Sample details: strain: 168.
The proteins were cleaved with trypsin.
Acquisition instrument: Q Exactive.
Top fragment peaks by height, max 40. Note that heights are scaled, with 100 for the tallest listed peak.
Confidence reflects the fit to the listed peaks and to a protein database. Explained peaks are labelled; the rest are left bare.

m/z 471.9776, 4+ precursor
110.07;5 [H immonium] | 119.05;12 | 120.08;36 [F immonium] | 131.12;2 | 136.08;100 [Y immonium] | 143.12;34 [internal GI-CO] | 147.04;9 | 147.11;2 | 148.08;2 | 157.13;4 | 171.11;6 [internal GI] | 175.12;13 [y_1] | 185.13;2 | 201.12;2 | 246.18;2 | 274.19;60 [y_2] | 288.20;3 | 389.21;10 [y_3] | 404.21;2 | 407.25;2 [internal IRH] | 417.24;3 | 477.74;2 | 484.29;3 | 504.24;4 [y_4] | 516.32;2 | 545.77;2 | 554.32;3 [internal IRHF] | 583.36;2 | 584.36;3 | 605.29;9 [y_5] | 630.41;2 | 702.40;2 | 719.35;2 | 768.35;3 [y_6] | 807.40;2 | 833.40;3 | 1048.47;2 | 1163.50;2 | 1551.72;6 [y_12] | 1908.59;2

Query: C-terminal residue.
Arginine [R].

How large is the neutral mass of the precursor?
Computed: 1883.881 Da. Method: (m/z − 1.00728) × 4.

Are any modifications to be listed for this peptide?
Yes (deamidation on N12).

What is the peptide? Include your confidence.
YGIDDIRHFYTN(deam)DVR - secure

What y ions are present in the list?
y1, y2, y3, y4, y5, y6 and y12.

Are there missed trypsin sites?
missed=1; after R7.